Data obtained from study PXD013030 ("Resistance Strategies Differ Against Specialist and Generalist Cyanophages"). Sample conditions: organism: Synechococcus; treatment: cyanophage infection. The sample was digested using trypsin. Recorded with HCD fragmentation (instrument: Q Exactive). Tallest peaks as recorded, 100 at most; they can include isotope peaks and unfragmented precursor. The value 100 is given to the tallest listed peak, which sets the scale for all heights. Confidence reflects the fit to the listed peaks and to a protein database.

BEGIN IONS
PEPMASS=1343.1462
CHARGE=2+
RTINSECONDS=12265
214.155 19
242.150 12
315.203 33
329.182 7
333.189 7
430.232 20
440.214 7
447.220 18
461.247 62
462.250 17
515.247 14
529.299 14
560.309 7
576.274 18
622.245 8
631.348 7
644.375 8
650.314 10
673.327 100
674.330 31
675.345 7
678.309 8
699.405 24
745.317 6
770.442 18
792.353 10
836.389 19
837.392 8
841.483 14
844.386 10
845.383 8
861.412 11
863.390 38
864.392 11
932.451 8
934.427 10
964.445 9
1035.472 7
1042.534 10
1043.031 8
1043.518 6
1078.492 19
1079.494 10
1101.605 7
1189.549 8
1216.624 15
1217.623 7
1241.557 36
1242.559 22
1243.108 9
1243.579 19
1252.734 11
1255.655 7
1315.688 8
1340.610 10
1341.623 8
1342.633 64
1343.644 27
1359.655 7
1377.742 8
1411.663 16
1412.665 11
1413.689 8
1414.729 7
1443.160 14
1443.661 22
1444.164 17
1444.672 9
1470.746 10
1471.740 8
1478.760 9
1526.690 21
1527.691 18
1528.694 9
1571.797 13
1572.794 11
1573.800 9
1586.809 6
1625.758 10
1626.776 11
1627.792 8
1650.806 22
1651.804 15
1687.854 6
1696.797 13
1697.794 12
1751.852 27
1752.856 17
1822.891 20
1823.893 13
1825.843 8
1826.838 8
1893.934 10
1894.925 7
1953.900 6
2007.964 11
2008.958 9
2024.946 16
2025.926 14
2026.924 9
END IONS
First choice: [Carbamidomethyl]-AISEGYNAATGDYVDM[Oxidation]LAAGIVDPAK - likely
Measured neutral mass: 2684.278 Da
Peak labels: 214.155 (a2), 242.150 (b2), 315.203 (y3), 329.182 (b3), 430.232 (y4), 440.214 (b4-H2O), 515.247 (b5), 529.299 (y5), 650.314 (a6), 678.309 (b6), 699.405 (y7), 770.442 (y8), 792.353 (b7), 841.483 (y9), 863.390 (b8), 864.392 (b8 iso1), 934.427 (b9), 1035.472 (b10), 1101.605 (y11), 1216.624 (y12), 1217.623 (y12 iso1), 1315.688 (y13), 1478.760 (y14), 1586.809 (y16-CH4SO), 1650.806 (y16), 1651.804 (y16 iso1), 1687.854 (y17-CH4SO), 1751.852 (y17), 1752.856 (y17 iso1), 1822.891 (y18), 1823.893 (y18 iso1), 1893.934 (y19), 1894.925 (y19 iso1), 2007.964 (y20), 2008.958 (y20 iso1)